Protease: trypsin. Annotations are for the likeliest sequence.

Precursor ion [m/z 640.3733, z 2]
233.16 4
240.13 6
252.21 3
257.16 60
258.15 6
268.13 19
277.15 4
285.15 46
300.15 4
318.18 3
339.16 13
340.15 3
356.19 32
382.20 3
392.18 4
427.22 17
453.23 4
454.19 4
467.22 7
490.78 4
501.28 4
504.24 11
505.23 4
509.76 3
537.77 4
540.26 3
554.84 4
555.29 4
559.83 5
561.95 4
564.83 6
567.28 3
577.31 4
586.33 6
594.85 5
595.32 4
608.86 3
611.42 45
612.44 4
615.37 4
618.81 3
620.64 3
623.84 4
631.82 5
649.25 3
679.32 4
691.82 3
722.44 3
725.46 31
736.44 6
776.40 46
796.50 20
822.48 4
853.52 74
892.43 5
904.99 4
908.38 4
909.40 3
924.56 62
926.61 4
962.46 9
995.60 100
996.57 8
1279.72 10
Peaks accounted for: {"611.42": "y5", "725.46": "y6 +N", "796.50": "y7 +A", "853.52": "y8 +G", "924.56": "y9 +A", "995.60": "y10 +A", "554.84": "y11++ +L", "285.15": "b2 +(+57.02)-NL", "356.19": "b3 +A", "427.22": "b4 +A", "555.29": "b6 +GA", "268.13": "b2-NH3", "339.16": "b3-NH3", "467.22": "b5-NH3", "257.16": "a2"}
Call: (+57.02)-NLAAGANPIILR
Chance of being right: 0.55
Also possible: none of these [0.45]